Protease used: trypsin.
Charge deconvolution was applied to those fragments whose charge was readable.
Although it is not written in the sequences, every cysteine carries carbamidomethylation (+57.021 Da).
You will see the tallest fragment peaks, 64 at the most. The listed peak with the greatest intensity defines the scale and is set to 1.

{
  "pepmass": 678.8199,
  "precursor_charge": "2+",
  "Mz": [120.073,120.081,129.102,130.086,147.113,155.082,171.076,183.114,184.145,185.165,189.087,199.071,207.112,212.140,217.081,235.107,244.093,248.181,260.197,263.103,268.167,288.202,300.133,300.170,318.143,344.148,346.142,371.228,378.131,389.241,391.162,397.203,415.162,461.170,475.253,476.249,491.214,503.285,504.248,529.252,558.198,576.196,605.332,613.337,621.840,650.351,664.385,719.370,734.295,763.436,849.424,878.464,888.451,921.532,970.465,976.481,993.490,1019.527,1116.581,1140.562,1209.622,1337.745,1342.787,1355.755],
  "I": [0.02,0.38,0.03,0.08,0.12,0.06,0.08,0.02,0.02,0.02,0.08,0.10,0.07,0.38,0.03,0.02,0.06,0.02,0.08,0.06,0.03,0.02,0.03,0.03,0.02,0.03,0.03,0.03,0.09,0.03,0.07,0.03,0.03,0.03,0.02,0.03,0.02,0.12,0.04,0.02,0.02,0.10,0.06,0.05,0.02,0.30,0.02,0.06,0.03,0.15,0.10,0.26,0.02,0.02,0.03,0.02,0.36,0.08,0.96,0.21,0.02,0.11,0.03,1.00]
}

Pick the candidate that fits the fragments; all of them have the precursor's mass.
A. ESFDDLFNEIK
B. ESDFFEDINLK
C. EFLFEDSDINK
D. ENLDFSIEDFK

Answer: A (ESFDDLFNEIK). Matches among the b and y ions: 10 for A, 5 for B, 1 for C and 2 for D.

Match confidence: secure, 99%
Interpreted peaks: 120.08 (immonium F) | 129.10 (y1-H2O) | 130.09 (y1-NH3) | 147.11 (y1) | 189.09 (a2) | 199.07 (b2-H2O) | 217.08 (b2) | 260.20 (y2) | 344.15 (internal-DDL) | 346.14 (b3-H2O) | 371.23 (y3-H2O) | 378.13 (internal-FDD) | 389.24 (y3) | 391.16 (internal-FNE) | 461.17 (b4-H2O) | 491.21 (internal-FDDL) | 503.29 (y4) | 504.25 (internal-LFNE) | 576.20 (b5-H2O) | 650.35 (y5) | 763.44 (y6) | 878.46 (y7) | 993.49 (y8) | 1140.56 (y9)